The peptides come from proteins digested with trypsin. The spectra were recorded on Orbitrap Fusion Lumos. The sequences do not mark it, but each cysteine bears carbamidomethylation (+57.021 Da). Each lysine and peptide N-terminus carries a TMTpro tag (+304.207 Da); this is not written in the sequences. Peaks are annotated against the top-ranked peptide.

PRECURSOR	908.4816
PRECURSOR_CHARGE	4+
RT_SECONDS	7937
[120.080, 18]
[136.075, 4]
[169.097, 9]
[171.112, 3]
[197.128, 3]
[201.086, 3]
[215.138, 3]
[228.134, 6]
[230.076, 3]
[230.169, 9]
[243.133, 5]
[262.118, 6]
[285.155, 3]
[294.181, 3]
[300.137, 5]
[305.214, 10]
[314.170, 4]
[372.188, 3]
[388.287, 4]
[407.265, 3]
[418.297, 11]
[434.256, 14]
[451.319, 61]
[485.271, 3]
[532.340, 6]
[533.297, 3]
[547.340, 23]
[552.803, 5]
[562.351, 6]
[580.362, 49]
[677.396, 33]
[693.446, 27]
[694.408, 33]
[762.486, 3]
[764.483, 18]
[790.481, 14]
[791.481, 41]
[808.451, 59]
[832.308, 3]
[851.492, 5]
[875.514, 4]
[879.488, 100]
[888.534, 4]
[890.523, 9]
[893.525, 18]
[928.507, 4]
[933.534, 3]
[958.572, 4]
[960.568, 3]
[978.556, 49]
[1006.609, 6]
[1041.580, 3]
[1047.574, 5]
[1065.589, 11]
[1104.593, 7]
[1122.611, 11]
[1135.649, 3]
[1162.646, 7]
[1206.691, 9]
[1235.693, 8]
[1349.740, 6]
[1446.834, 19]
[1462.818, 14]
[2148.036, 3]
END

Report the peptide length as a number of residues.
28 residues long.

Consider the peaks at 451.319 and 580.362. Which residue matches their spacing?
The spacing of 129.043 matches glutamate (E), whose residue mass is 129.043.

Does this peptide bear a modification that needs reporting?
None.

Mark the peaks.
m/z 451.319: y1
m/z 580.362: y2
m/z 693.446: y3
m/z 764.483: y4
m/z 893.525: y5
m/z 1006.609: y6
m/z 1135.649: y7
m/z 1206.691: y8
m/z 434.256: b1
m/z 547.340: b2
m/z 694.408: b3
m/z 808.451: b4
m/z 879.488: b5
m/z 978.556: b6
m/z 1065.589: b7
m/z 1122.611: b8
m/z 1235.693: b9
m/z 1349.740: b10
m/z 1462.818: b11
m/z 562.351: y2-H2O
m/z 875.514: y5-H2O
m/z 1047.574: b7-H2O
m/z 1104.593: b8-H2O
m/z 2148.036: b18-NH3
m/z 851.492: a5
m/z 171.112: int(AV)
m/z 201.086: int(EA)
m/z 215.138: int(EI-CO)
m/z 228.134: int(LN)
m/z 230.076: int(DN)
m/z 243.133: int(EI)
m/z 262.118: int(FN)
m/z 285.155: int(NAV)
m/z 314.170: int(LAE)
m/z 372.188: int(NAVS)
m/z 120.080: imm. F
m/z 305.214: cleaved tag

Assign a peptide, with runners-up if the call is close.
ELFNAVSGLNISADNEADFLAEIEALEK (firm)

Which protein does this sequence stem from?
Serine/threonine-protein kinase RIO3 (Riok3, Q9DBU3), residues 463 to 490.

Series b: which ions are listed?
b1, b2, b3, b4, b5, b6, b7, b8, b9, b10 and b11.